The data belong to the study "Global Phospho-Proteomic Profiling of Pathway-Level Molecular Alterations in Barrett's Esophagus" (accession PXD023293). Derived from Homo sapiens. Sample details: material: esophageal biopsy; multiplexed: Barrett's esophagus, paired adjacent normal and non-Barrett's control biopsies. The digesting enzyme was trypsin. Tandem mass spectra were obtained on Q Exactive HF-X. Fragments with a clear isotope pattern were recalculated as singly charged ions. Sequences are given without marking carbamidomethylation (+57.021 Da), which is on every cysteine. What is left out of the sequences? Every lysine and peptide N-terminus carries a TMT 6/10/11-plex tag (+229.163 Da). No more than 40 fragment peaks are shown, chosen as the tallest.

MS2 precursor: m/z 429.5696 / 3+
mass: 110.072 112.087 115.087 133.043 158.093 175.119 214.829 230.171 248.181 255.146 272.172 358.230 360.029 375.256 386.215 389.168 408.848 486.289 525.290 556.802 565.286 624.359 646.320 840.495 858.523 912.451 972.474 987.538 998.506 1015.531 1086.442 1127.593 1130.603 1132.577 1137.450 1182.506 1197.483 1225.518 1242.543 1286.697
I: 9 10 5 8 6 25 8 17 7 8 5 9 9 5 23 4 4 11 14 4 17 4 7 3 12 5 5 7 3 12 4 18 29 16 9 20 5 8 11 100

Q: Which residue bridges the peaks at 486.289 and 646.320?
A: gap=160.031; residue=cysteine (C) with carbamidomethylation; residue mass=160.031

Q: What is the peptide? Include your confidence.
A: QQCVRGGPR
Conf.: near certain

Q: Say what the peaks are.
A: prec+ = 1286.697 | y1+ = 175.119 | y4+ = 386.215 | tag ion = 230.171 | y5-NH3+ = 525.290 | b7+ = 1015.531 | b2+ = 486.289 | immonium R-NH3 = 112.087 | b1+ = 358.230 | immonium C(cam) = 133.043 | y2-NH3+ = 255.146 | a7+ = 987.538 | b3+ = 646.320 | y1-NH3+ = 158.093 | y8-NH3+ = 912.451 | y2+ = 272.172 | y6-NH3+ = 624.359 | b8++ = 556.802 | b7-NH3+ = 998.506

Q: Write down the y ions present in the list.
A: y1, y2 and y4.